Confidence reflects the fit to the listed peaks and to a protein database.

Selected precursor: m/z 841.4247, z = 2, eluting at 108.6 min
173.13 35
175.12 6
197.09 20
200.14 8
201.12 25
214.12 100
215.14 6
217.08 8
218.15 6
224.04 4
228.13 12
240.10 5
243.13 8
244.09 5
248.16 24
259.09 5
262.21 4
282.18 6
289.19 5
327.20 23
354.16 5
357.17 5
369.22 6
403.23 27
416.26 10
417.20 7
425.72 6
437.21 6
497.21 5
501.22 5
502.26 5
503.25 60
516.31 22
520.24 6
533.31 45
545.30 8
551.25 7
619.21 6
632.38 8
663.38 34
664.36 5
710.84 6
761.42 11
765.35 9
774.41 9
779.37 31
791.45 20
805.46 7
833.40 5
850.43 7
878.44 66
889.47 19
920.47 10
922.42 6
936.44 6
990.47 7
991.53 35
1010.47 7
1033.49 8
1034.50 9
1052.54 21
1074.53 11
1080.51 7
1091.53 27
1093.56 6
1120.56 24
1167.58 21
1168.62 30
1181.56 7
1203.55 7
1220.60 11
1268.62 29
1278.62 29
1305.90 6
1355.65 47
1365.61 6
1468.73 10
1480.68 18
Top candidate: VNLSTDYQEVWVTK
Match confidence: 0.99
Elemental formula: C76H116N18O25
Calculated mass: 1680.8359 Da
Cleavages seen: 10 of 13
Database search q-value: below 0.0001
Protein match: Protein mono-ADP-ribosyltransferase PARP9 (Parp9, Q8CAS9)
Protein positions: 374-387
Protein's organism: Mus musculus
Observed mass: 1680.835 Da
Assigned peaks:
248.16 y2
533.31 y4
632.38 y5
761.42 y6
889.47 y7
1052.54 y8
1167.58 y9
1268.62 y10
1355.65 y11
1468.73 y12
214.12 b2
327.20 b3
197.09 b2-NH3
357.17 int QEV
520.24 int YQEV

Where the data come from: Biological source: Mus musculus. Conditions of this sample: strain: Pkd1 flox/flox; Pax8rtTA; TetOCre; material: primary kidney cell culture; extract: anti-Anks3 immunoprecipitate, 75 kDa gel band. enzyme=trypsin. The peptides were measured on Q Exactive Plus.